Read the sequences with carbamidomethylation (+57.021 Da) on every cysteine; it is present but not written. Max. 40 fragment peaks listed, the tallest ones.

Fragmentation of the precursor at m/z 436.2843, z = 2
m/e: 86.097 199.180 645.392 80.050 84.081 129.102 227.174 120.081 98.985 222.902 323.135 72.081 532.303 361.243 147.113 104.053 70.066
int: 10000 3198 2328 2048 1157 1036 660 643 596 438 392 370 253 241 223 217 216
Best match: LLLGNTLK
Reliability: very high, 99%
Close rivals: n/a
Calculated monoisotopic mass: 870.5539 Da; Share of listed intensity explained: 80%; Bonds covered: 4 of 7; Species: Nitrososphaera viennensis; Measured neutral mass: 870.554 Da; Order not fixed by the main ion series: G4-N5, T6-L7
Assignments: [(84.08, "Imm-K-NH3"), (86.10, "Imm-L/I"), (129.10, "y1-H2O"), (147.11, "y1"), (199.18, "a2"), (227.17, "b2"), (361.24, "y3"), (532.30, "y5"), (645.39, "y6")]

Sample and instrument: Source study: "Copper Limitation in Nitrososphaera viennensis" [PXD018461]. The material is from Nitrososphaera viennensis EN76. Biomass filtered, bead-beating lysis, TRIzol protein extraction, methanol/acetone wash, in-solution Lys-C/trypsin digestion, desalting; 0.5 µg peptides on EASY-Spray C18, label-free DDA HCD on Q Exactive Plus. The proteins underwent trypsin digestion. The peptides were measured on Q Exactive Plus. Processing: isotope clusters collapsed and converted to charge 1; other peaks left as measured.